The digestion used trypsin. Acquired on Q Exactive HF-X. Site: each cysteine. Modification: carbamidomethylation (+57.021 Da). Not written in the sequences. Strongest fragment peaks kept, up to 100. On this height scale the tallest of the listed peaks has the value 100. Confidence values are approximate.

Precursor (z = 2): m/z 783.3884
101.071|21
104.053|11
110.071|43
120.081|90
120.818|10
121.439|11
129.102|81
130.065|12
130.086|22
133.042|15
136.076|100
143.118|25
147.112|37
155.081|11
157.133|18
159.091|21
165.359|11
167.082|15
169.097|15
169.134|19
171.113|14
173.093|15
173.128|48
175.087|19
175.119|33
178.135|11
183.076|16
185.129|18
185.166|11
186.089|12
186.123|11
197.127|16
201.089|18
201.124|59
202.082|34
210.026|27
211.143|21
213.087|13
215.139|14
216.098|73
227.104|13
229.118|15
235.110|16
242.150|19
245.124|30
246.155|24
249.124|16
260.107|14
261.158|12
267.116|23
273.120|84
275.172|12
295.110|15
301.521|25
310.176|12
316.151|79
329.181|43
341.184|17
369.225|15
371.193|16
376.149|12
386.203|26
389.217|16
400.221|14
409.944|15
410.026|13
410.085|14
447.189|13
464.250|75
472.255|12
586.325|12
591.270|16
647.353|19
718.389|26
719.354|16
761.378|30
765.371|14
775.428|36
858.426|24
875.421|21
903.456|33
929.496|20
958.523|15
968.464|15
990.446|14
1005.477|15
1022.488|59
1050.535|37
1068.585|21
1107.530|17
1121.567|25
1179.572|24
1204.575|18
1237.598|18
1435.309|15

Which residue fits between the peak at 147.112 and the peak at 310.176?
The residue matching the gap of 163.064 is tyrosine (Y), residue mass 163.063.

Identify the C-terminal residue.
Residue: lysine (K).

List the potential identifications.
TNLAMMEPTLPGYK (0.99)

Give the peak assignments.
147.112 y1; 310.176 y2; 464.250 y4; 775.428 y7; 1237.598 y11; 216.098 b2; 329.181 b3; 400.221 b4; 129.102 y1-H2O; 130.086 y1-NH3; 104.053 Imm-M; 136.076 Imm-Y
Likely interfering peptide: SGGAIEFGQAMLQAGK/2 at m/z 782.89, with 202.082 b3; 273.120 b4; 275.172 y3; 386.203 b5; 647.353 y6; 718.389 y7; 1050.535 y10